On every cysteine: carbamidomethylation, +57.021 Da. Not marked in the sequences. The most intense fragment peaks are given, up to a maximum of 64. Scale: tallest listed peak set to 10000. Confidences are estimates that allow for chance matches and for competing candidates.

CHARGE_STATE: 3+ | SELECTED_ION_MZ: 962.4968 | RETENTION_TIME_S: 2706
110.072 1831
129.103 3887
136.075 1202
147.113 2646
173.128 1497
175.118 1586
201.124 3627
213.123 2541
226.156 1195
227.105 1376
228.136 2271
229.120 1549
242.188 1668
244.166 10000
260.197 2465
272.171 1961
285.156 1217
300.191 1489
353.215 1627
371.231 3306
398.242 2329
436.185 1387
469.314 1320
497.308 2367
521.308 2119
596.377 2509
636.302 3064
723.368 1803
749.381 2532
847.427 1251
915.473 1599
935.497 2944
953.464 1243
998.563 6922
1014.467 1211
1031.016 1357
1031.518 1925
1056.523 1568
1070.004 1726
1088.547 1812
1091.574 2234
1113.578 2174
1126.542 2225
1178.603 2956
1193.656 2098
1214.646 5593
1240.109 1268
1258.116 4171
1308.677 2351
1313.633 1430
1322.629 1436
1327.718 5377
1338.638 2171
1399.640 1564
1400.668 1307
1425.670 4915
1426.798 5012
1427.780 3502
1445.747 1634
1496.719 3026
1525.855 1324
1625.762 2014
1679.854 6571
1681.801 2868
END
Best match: KIEPELDGSSPVTSHDSSTNGLINFIK
Probability correct: 0.99
Chemical formula: C125H201N33O45
Theoretical neutral mass: 2884.4454 Da
Error: +8.0 ppm
Cleavages seen: 14 of 26
Source protein: Glucose-6-phosphate isomerase (GPI, Q3ZBD7)
Residues: 524-550
Protein's organism: Bos taurus
Observed mass: 2884.469 Da
Order not shown by the fragments: K1-I2, P4-L6, G8-S10, P11-S14, S17-G21
Assigned peaks: Imm-H (110.072), y1-H2O (129.103), y1 (147.113), b2 (242.188), y2 (260.197), internal NGL (285.156), b3-H2O (353.215), b3 (371.231), internal NGLI (398.242), y4 (521.308), y13++ (723.368), y17++ (915.473), y20++ (1031.016), y20++ 13C (1031.518), b10 (1056.523), b21++ (1070.004), y21++ (1088.547), b22++ (1126.542), y11 (1193.656), b24++ (1240.109), y24++ (1258.116), y12 (1308.677), b25++ (1313.633), y25++ (1322.629), y13 (1445.747)
Probably co-isolated: SLVEASCSGVSVLSLCEK (2+), giving b2 (201.124), b3 (300.191), y3 (436.185), y5 (636.302), y10 (1091.574), y11 (1178.603), y12 (1338.638), y13 (1425.670), y14 (1496.719), y15 (1625.762)

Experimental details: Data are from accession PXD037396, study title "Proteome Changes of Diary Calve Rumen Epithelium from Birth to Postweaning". The sample analysed here came from Bos taurus. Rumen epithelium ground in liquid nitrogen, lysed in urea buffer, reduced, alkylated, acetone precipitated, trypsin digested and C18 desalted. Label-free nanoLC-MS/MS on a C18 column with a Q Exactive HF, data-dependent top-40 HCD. Experimental condition: strain: Holstein; material: rumen epithelium. The proteins had been digested by trypsin. Mass spectrometer: Q Exactive HF. Fragmentation method: HCD.